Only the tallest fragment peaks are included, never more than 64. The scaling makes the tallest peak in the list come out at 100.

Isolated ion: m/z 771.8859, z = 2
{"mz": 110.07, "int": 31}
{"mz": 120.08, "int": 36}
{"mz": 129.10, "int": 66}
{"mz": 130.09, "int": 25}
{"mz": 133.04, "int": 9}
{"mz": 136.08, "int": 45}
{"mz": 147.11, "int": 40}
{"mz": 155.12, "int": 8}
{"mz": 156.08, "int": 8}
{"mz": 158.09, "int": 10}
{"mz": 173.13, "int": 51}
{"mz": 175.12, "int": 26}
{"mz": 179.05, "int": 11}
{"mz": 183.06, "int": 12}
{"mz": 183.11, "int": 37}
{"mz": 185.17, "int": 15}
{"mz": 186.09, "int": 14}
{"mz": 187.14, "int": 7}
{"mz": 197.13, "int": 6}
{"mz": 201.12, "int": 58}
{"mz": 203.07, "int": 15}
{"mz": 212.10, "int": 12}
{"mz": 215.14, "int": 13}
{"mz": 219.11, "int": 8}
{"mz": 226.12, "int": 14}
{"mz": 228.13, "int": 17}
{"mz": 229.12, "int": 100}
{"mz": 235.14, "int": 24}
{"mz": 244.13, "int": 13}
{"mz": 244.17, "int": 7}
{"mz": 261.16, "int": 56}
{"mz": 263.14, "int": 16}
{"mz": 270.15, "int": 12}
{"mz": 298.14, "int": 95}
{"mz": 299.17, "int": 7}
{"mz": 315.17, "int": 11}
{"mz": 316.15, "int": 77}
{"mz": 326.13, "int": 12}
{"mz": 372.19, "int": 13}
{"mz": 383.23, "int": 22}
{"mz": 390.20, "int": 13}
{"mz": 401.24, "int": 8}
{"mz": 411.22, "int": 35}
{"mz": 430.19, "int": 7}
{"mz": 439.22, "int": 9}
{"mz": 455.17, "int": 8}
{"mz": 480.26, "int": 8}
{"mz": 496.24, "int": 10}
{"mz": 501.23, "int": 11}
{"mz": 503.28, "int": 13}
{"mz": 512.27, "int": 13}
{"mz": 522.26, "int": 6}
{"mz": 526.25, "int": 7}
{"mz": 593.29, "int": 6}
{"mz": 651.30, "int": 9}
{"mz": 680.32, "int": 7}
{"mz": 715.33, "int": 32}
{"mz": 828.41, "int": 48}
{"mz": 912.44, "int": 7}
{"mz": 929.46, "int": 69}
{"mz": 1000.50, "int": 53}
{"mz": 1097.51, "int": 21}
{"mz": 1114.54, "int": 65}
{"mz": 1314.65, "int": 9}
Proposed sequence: IDSLNATLN(-nh3)DLENK
Estimated confidence: 75%
Could also be: none of these, 25%
Annotation: [(147.11, "y1"), (261.16, "y2"), (390.20, "y3"), (503.28, "y4"), (715.33, "y6"), (828.41, "y7"), (929.46, "y8"), (1000.50, "y9"), (1114.54, "y10"), (1314.65, "y12"), (229.12, "b2"), (316.15, "b3"), (129.10, "y1-H2O"), (130.09, "y1-NH3"), (244.13, "y2-NH3"), (372.19, "y3-H2O"), (912.44, "y8-NH3"), (1097.51, "y10-NH3"), (298.14, "b3-H2O"), (411.22, "b4-H2O"), (526.25, "b5-NH3"), (201.12, "a2"), (158.09, "int(NA-CO)"), (186.09, "int(NA)"), (187.14, "int(TL-CO)"), (197.13, "int(TL-H2O)"), (203.07, "int(DS)"), (215.14, "int(TL)"), (228.13, "int(LN)"), (299.17, "int(LNA)"), (315.17, "int(SLN)"), (326.13, "int(LN(-nh3)D)"), (430.19, "int(DSLN)"), (439.22, "int(LN(-nh3)DL)"), (455.17, "int(N(-nh3)DLE)")]

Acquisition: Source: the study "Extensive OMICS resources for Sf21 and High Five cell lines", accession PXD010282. Species listed for the study: Spodoptera frugiperda and Trichoplusia ni. Digestion was done with trypsin. Note that fragments of known charge are reported as if singly charged.